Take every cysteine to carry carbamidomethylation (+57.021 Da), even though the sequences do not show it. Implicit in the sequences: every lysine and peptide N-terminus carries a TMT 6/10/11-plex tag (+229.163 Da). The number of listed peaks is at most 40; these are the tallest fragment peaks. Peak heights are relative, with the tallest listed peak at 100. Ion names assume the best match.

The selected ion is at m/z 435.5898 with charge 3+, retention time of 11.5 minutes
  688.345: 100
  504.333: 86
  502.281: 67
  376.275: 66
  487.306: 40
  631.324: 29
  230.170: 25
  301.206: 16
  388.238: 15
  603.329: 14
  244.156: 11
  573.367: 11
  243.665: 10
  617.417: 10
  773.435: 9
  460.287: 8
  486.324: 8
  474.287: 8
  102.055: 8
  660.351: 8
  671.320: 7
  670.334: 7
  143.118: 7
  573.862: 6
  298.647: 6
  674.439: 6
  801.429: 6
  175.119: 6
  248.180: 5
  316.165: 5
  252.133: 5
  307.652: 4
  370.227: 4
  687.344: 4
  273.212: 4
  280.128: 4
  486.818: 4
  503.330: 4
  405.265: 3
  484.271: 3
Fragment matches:
m/z 376.275: y_1
m/z 504.333: y_2
m/z 617.417: y_3
m/z 674.439: y_4
m/z 301.206: b_1
m/z 388.238: b_2
m/z 502.281: b_3
m/z 631.324: b_4
m/z 688.345: b_5
m/z 801.429: b_6
m/z 486.324: y_2-H2O
m/z 487.306: y_2-NH3
m/z 244.156: y_2-NH3 2+
m/z 370.227: b_2-H2O
m/z 484.271: b_3-H2O
m/z 670.334: b_5-H2O
m/z 671.320: b_5-NH3
m/z 273.212: a_1
m/z 474.287: a_3
m/z 603.329: a_4
m/z 660.351: a_5
m/z 773.435: a_6
m/z 102.055: immonium E
m/z 230.170: whole tag
Proposed peptide: ASNEGLQK
Assignment confidence: high, 99%
Lower-ranked matches: none
Modifications: only the fixed ones; Molecular formula: C50[13C]8H99N13[15N]2O18; Calculated mass: 1303.7502 Da; Mass error: -2.0 ppm; Matched intensity: 86%; Bonds covered: 7 of 7; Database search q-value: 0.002; Source protein: Acyl carrier protein (CTHT_0050230, G0SBG9); Taxon: Chaetomium thermophilum

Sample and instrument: The sample was obtained from Thermochaetoides thermophila. Sample conditions: strain: CGMCC 3.17990; material: mycelium; medium: CCM medium; time: 3 days growth; temperature: 30, 50 and 55 °C mixed in one TMT set; fraction: 16. The proteins were cleaved with trypsin. Instrument used: Q Exactive Plus. Fragmentation used: HCD.